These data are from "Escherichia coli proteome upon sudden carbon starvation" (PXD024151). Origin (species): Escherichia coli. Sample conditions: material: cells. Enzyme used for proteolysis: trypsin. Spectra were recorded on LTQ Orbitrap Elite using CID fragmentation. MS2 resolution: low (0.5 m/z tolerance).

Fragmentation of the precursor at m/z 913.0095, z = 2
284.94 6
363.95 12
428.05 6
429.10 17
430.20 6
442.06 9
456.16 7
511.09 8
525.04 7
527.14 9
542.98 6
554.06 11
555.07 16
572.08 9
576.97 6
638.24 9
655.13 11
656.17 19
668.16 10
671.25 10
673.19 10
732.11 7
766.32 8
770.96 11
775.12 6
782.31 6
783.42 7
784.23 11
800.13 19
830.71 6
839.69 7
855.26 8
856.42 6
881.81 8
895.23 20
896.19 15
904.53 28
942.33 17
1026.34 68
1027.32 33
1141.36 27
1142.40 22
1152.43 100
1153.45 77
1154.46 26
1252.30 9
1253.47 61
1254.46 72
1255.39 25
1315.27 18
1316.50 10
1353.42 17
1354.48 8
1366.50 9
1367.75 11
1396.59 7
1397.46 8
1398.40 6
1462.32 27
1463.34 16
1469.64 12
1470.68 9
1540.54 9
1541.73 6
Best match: NGLACITPISALNQPGKK
Confidence: near certain
Alternative assignments: none
Mods: none
Calculated mass: 1823.9928 Da
Precursor error: +6.4 ppm
Bonds covered: 11 of 17
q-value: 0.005
From protein: Succinate dehydrogenase iron-sulfur subunit (sdhB, P07014)
Protein positions: 71-88
Protein's organism: Escherichia coli
Residues whose order the peaks leave open: N1-L3, P8-I9, N13-Q14, P15-K17
Fragment annotation: 284.94: b3, 429.10: y4, 430.20: y4+i, 442.06: b5-NH3, 554.06: b6-H2O, 555.07: b6-NH3, 572.08: b6, 655.13: b7-H2O, 656.17: b7-NH3, 671.25: y6, 673.19: b7, 766.32: y7-H2O, 770.96: y15^2, 784.23: y7, 839.69: b17^2, 855.26: y8, 942.33: y9, 1152.43: y11, 1153.45: y11+i, 1154.46: b12, 1253.47: y12, 1366.50: y13, 1396.59: b14, 1397.46: b14+i, 1469.64: y14, 1470.68: y14+i, 1540.54: y15, 1541.73: y15+i